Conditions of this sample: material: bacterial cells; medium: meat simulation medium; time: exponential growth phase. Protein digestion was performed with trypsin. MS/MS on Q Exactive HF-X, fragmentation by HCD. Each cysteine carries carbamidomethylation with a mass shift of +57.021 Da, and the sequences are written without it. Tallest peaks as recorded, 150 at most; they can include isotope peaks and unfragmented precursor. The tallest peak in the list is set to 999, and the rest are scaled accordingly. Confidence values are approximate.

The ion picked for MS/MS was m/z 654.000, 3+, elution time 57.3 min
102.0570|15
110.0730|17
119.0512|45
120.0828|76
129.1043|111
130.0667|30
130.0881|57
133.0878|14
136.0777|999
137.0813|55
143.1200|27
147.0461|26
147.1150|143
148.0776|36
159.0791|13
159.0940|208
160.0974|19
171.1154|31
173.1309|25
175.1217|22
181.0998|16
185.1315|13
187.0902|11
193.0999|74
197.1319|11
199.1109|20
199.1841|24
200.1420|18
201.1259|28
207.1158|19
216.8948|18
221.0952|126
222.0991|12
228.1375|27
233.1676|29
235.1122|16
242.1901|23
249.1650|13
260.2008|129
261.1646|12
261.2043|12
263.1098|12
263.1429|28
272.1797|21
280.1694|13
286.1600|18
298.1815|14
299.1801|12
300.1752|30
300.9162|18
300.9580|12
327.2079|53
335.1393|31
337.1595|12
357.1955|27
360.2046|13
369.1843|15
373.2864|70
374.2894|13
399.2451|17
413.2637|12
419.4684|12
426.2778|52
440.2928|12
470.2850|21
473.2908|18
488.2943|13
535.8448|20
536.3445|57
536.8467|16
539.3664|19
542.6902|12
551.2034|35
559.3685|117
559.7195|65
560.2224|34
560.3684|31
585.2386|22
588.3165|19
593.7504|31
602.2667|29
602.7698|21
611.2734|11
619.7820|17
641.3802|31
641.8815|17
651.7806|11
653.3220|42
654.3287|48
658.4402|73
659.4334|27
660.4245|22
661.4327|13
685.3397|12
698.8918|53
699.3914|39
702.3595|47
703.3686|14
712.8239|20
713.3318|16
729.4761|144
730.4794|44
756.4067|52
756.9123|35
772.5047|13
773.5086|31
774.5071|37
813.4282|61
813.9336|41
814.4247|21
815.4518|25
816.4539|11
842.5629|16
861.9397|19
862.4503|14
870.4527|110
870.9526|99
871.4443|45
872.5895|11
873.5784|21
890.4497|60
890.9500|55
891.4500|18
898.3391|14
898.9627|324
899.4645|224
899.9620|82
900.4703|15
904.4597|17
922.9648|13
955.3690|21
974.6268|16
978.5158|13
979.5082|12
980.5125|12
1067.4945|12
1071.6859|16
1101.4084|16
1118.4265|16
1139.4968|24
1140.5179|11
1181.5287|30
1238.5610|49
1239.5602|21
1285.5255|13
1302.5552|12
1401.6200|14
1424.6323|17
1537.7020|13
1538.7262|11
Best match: YGNNDDRADD(-18.01)IAVWLLK
Conf.: low, 40%
Other candidates: YGNNDDRAD(-18.01)DIAVWLLK (low, 40%); YGNNDD(-18.01)RADDIAVWLLK (very low, 5%)
Matched peaks under the best match:
mz,ion
129.1043,y1-H2O
130.0881,y1-NH3
136.0777,immonium Y
137.0813,immonium Y M+1
143.1200,internal-AV-CO
147.1150,y1
159.0940,immonium W
160.0974,immonium W M+1
171.1154,internal-AV
185.1315,internal-IA
193.0999,a2
221.0952,b2
222.0991,b2 M+1
242.1901,y2-H2O
260.2008,y2
261.2043,y2 M+1
272.1797,internal-WL-CO
286.1600,internal-VW
300.1752,internal-WL
335.1393,b3
357.1955,internal-AVW
373.2864,y3
374.2894,y3 M+1
399.2451,internal-VWL
413.2637,internal-WLL
470.2850,internal-IAVW
551.2034,b10-NH3^2
559.3685,y4
559.7195,b10^2
560.2224,b10^2 M+1
560.3684,y4 M+1
641.3802,y11^2
641.8815,y11^2 M+1
651.7806,b12^2
658.4402,y5
698.8918,y12^2
699.3914,y12^2 M+1
729.4761,y6
730.4794,y6 M+1
756.4067,y13^2
756.9123,y13^2 M+1
813.4282,y14^2
813.9336,y14^2 M+1
842.5629,y7
861.9397,y15-NH3^2
870.4527,y15^2
870.9526,y15^2 M+1
890.4497,y16-NH3^2
890.9500,y16-NH3^2 M+1
891.4500,y16-NH3^2 M+2
898.9627,y16^2
899.4645,y16^2 M+1
899.9620,y16^2 M+2
900.4703,y16^2 M+3
1101.4084,b10-NH3
1118.4265,b10
1285.5255,b12-NH3
1302.5552,b12
1401.6200,b13